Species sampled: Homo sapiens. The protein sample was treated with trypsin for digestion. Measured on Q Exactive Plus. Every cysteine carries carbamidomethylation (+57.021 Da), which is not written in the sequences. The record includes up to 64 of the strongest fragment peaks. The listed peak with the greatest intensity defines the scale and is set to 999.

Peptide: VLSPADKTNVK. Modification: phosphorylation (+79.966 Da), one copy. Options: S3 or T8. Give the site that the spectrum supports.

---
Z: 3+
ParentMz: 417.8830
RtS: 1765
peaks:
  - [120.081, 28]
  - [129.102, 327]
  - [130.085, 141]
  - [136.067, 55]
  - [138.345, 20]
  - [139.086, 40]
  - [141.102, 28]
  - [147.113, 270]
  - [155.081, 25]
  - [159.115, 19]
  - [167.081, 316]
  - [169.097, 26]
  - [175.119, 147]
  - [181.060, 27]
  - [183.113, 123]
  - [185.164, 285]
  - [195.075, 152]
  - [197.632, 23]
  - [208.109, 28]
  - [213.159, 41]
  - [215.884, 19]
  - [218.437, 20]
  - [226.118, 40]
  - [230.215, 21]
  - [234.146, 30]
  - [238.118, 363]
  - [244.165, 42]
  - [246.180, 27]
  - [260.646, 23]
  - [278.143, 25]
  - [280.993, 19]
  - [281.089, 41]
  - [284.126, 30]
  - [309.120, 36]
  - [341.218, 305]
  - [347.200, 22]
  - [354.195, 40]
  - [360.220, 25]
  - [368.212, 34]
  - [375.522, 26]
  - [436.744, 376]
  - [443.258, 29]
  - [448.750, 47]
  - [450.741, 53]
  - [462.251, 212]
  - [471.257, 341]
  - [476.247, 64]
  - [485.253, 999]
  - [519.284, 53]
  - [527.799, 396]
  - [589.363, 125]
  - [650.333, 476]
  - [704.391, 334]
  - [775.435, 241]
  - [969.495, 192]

Modified at S3: VLS[Phospho]PADKTNVK. For y8++ at 436.744, y6 at 704.391 and y7 at 775.435, S3 gives a match and placement on T8 gives none.

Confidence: 99%
Peak annotations: y1 = 147.113 | y2 = 246.180 | y3 = 360.220 | y5 = 589.363 | y6 = 704.391 | y7 = 775.435 | y8++ = 436.744 | b2 = 213.159 | y1-H2O = 129.102 | y1-NH3 = 130.085 | y4-H2O = 443.258 | y9-H3PO4++ = 471.257 | y10-H3PO4++ = 527.799 | b7-H3PO4++ = 347.200 | a2 = 185.164